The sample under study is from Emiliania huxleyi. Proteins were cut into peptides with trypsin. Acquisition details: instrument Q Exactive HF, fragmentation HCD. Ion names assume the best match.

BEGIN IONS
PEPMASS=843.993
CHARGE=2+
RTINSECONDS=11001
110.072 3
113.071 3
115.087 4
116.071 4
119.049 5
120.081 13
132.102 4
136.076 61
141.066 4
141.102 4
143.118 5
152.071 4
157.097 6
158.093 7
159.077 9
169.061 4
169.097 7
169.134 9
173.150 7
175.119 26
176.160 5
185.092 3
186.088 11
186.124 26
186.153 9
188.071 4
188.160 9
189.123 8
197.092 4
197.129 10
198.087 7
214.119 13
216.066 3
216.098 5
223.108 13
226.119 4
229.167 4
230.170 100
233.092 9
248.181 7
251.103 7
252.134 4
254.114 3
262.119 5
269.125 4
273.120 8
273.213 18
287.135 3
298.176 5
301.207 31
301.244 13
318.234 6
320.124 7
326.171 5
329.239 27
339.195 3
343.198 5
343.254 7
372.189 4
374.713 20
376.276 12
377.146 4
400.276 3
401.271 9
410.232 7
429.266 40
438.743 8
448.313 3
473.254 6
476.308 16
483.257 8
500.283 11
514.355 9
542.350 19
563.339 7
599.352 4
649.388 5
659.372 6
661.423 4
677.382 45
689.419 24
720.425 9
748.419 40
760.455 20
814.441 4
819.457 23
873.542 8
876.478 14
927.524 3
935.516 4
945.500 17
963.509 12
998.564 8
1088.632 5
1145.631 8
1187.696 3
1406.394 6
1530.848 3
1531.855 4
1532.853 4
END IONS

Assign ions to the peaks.
175.119 = y1, 500.283 = y4, 599.352 = y5, 814.441 = y7, 927.524 = y8, 998.564 = y9, 1145.631 = y10, 301.207 = b1, 429.266 = b2, 542.350 = b3, 689.419 = b4, 760.455 = b5, 873.542 = b6, 1088.632 = b8, 1187.696 = b9, 158.093 = y1-NH3, 287.135 = y2-NH3, 483.257 = y4-NH3, 273.213 = a1, 401.271 = a2, 514.355 = a3, 661.423 = a4, 326.171 = internal PVE, 120.081 = imm F, 230.170 = cleaved tag

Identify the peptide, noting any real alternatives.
{"(+229.16)-AQLFALTNVPVER": 0.99}

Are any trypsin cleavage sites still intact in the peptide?
No, none.

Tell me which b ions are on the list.
b1, b2, b3, b4, b5, b6, b8 and b9.

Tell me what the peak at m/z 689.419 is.
Ion: b4. m/z: 689.419. Corresponds to the first 4 residues (AQLF), charge 1+.

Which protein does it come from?
ubiquitinyl hydrolase 1 (EMIHUDRAFT_202168, R1F656), residues 31 to 43 (shared; other genes: 1).